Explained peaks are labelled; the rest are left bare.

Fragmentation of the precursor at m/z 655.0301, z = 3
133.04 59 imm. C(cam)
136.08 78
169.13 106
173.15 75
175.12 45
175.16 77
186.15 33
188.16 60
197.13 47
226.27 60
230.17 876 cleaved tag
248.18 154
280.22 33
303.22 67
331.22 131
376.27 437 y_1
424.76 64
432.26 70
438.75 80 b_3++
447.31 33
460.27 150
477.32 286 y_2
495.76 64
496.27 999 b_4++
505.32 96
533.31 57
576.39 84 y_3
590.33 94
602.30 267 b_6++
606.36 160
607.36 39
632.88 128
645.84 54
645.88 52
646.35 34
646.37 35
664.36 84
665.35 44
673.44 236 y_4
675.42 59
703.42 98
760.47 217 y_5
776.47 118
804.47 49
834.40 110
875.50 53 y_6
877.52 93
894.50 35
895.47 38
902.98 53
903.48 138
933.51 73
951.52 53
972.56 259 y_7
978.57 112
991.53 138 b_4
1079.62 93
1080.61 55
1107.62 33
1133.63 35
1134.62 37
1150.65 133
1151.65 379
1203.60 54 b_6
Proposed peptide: (+229.16)-K(+229.16)C(+57.02)EDPDSPVTK(+229.16) (0.99)
Mods: a TMT 6/10/11-plex tag on the N-terminus, a TMT 6/10/11-plex tag on K1, carbamidomethylation on C2 and a TMT 6/10/11-plex tag on K11
Intensity explained: 50%
Bonds covered: 8 of 10
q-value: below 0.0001
Organism: Homo sapiens
Order not shown by the fragments: K1-E3

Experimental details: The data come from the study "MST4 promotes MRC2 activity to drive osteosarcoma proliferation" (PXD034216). This sample is of Homo sapiens origin. Digestion enzyme: trypsin. Instrument used: Orbitrap Fusion. Fragmentation used: HCD.